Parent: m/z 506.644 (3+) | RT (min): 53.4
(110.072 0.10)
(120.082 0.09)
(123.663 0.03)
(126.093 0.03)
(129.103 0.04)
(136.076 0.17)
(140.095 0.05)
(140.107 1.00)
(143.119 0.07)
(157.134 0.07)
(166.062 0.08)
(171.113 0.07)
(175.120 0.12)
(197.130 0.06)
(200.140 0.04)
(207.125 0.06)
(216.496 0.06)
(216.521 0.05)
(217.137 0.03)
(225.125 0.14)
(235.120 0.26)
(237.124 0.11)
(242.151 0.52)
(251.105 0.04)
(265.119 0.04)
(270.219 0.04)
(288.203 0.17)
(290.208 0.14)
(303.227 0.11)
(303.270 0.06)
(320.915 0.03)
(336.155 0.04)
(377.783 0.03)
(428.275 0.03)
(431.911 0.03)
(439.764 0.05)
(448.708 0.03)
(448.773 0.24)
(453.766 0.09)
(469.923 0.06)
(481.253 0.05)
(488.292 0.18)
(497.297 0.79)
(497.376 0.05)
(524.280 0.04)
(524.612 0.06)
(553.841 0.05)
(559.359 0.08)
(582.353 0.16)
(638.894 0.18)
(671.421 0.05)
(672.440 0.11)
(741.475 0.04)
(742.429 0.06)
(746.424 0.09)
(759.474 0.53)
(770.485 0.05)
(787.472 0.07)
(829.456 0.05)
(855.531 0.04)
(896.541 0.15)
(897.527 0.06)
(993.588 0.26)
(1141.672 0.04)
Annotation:
| m/z | ion |
|---|---|
| 175.120 | y1 +R |
| 559.359 | y4 +K[+56.0262]LS |
| 672.440 | y5 +I |
| 759.474 | y6 +S |
| 896.541 | y7 +H |
| 448.773 | y7(2+) |
| 993.588 | y8 +P |
| 497.297 | y8(2+) |
| 553.841 | y9(2+) +L |
| 582.353 | y10(2+) +G |
| 638.894 | y11(2+) +I |
| 242.151 | b2 +GK[+56.0262] |
| 439.764 | y7-H2O(2+) |
| 488.292 | y8-H2O(2+) |
| 225.125 | b2-NH3 |
| 742.429 | b7-NH3 |
| 829.456 | b8-NH3 |
| 143.119 | internal IG-CO |
| 171.113 | internal IG |
| 207.125 | internal PH-CO |
| 235.120 | internal PH |
| 110.072 | H immonium |
Call: GK[+56.0262]IGLPHSIK[+56.0262]LSR
Confidence in the match: 0.90
Molecular formula: C69H120N20O18 | Matched intensity: 55% | Cleavages seen: 9 of 12 | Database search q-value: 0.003 | Protein: RNA-binding protein 39 (RBM39, Q14498) | Organism: Homo sapiens | Order taken from the database: G1-K2, K10-S12

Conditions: Organism(s): Homo sapiens. Sample conditions: strain: U2OS; material: cells (histone gel bands from total extract). The sample was digested using trypsin. Precursors were fragmented using HCD; instrument: Q Exactive HF.